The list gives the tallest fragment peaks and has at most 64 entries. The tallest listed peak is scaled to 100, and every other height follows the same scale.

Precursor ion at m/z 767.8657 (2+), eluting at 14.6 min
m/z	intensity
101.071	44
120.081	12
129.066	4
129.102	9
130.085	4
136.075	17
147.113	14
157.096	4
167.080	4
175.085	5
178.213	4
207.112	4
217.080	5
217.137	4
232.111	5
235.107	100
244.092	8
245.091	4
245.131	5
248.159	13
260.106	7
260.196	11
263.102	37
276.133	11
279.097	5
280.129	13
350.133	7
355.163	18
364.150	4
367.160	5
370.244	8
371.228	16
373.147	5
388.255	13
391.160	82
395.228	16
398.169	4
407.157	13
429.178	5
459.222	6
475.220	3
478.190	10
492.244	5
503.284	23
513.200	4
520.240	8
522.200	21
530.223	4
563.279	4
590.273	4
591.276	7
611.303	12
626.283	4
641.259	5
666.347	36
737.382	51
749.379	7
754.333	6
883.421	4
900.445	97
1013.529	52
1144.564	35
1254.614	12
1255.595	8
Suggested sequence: DFQMLYAYDQLK - near certain, 99%
PTMs: none
Monoisotopic mass: 1533.7174 Da
Precursor error: -0.3 ppm
Explained intensity: 83%
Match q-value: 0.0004
Measured neutral mass: 1533.717 Da
Stretches of unproven order: D1-F2
Assignments: 235.107 (a2) | 900.445 (y7) | 391.160 (b3) | 1013.529 (y8) | 737.382 (y6) | 101.071 (immonium Q) | 263.102 (b2) | 666.347 (y5) | 1144.564 (y9) | 503.284 (y4) | 522.200 (b4) | 136.075 (immonium Y) | 371.228 (y3-NH3) | 147.113 (y1) | 407.157 (int(YDQ)) | 388.255 (y3) | 1254.614 (y10-H2O) | 120.081 (immonium F) | 276.133 (int(FQ)) | 260.196 (y2) | 478.190 (int(AYDQ)) | 129.102 (y1-H2O) | 244.092 (int(DQ)) | 520.240 (int(YDQL)) | 1255.595 (y10-NH3) | 370.244 (y3-H2O) | 260.106 (int(QM)) | 350.133 (int(AYD)) | 232.111 (int(QM-CO)) | 245.131 (int(ML)) | 373.147 (b3-H2O) | 279.097 (int(YD)) | 513.200 (int(YAYD)) | 398.169 (int(YAY)) | 217.137 (int(ML-CO)) | 130.085 (y1-NH3) | 883.421 (y7-NH3) | 245.091 (b2-H2O)

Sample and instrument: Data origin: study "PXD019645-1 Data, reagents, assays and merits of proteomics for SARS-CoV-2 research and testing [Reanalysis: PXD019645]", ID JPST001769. The digesting enzyme was trypsin. Instrument = Orbitrap Fusion Lumos.